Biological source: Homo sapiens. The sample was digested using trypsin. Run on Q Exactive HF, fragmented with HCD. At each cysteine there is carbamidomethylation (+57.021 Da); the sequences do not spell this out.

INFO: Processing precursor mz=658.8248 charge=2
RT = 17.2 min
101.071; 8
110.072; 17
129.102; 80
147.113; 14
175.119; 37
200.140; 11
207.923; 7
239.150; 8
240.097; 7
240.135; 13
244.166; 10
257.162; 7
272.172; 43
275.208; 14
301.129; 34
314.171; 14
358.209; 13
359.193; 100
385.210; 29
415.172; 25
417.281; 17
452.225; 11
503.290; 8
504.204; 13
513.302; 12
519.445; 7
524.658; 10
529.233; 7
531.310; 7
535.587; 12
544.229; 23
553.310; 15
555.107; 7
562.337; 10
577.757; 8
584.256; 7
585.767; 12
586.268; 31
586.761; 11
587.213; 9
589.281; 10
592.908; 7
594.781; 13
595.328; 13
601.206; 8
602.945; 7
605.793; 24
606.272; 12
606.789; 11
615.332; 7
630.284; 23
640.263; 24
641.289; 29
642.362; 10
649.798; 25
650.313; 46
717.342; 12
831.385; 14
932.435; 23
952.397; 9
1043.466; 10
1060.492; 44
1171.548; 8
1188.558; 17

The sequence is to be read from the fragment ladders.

The 2+ precursor ion, m/z 658.8248, has neutral mass 1315.635 Da.

Starting from water plus a proton (19.018), the y series reads from the C-terminus:
y1 175.119: +156.101 = R
y3 452.225: +277.106 = tentatively N + Y, order unknown
y4 589.281: +137.056 = H
y5 717.342: +128.061 = Q
y6 831.385: +114.043 = N
y7 932.435: +101.050 = T
y8 1060.492: +128.057 = Q
y9 1188.558: +128.066 = Q
Step from the final y ion to the whole peptide (MH+): 128.08 = K

The steps fix KQQTNQH[277.106 Da]R, where a mass stands for residues that they leave open.

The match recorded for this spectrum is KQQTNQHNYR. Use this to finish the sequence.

277.106 Da is NY, whose residues add up to 277.106.
Calculated mass 1315.638 Da; observed 1315.635 Da.

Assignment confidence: 99%
Explained peaks: 650.313 (parent-NH3 2+); 1060.492 (y(8)); 175.119 (y(1)); 586.268 (y(9)-NH3 2+); 415.172 (internal HNY); 932.435 (y(7)); 110.072 (H immonium); 1188.558 (y(9)); 831.385 (y(6)); 240.135 (b(2)-NH3); 594.781 (y(9) 2+); 717.342 (y(5)); 452.225 (y(3)); 589.281 (y(4)); 1043.466 (y(8)-NH3); 101.071 (Q immonium); 239.150 (b(2)-H2O); 257.162 (b(2))